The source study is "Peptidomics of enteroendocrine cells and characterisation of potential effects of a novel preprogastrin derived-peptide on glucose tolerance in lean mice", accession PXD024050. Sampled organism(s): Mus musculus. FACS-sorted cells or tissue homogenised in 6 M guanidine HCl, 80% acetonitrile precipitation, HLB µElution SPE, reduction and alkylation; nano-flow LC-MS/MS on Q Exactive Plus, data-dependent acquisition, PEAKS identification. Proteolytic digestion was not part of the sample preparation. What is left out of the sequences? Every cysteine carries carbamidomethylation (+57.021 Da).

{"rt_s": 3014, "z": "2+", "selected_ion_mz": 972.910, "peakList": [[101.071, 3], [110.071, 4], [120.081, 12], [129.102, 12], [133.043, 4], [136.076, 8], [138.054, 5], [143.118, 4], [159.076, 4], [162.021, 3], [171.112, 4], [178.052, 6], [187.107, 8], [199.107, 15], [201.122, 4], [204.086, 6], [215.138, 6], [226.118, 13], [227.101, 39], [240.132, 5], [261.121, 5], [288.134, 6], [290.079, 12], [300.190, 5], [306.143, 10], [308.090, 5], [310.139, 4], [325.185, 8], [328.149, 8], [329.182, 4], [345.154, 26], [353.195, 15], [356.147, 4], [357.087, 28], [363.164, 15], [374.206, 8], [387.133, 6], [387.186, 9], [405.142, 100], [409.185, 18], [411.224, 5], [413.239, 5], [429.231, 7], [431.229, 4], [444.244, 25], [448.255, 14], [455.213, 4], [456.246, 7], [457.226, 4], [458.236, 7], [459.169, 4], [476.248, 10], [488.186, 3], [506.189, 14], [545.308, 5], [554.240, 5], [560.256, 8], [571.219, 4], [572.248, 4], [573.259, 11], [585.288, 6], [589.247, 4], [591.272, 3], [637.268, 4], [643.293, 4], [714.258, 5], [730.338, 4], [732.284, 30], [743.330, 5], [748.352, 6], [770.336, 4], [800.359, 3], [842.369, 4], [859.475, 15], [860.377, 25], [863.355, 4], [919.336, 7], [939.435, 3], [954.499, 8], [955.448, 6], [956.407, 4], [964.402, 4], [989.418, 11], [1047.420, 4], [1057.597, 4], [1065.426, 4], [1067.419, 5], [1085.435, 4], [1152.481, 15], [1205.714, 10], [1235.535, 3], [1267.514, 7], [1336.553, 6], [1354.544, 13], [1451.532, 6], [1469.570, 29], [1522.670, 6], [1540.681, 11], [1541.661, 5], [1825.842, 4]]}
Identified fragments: immonium F = 120.081 | immonium C(cam) = 133.043 | immonium Y = 136.076 | internal-GI-CO = 143.118 | internal-TG = 159.076 | internal-GI = 171.112 | internal-TP = 199.107 | internal-PE = 227.101 | b(3)-H2O = 288.134 | y(2)-H2O = 290.079 | b(3) = 306.143 | y(2) = 308.090 | internal-PET-H2O = 310.139 | internal-PET = 328.149 | b(4)-H2O = 345.154 | b(4) = 363.164 | y(3)-H2O = 387.133 | internal-TGID = 387.186 | y(3) = 405.142 | a(5) = 448.255 | internal-KPET = 456.246 | b(5)-H2O = 458.236 | b(5) = 476.248 | y(4) = 506.189 | internal-PETPE = 554.240 | b(6)-H2O = 573.259 | b(6) = 591.272 | y(6) = 732.284 | y(7)-H2O = 842.369 | y(7) = 860.377 | p-NH3²⁺ = 964.402 | y(8) = 989.418 | b(10)-H2O = 1067.419 | b(10) = 1085.435 | y(9) = 1152.481 | y(10) = 1267.514 | y(11) = 1354.544 | y(12) = 1469.570 | b(14)-H2O = 1522.670 | b(14) = 1540.681
Likeliest peptide: GFTGIDSDYEKPETPEC [very strong]
Intensity explained: 58%
Measured neutral mass: 1943.805 Da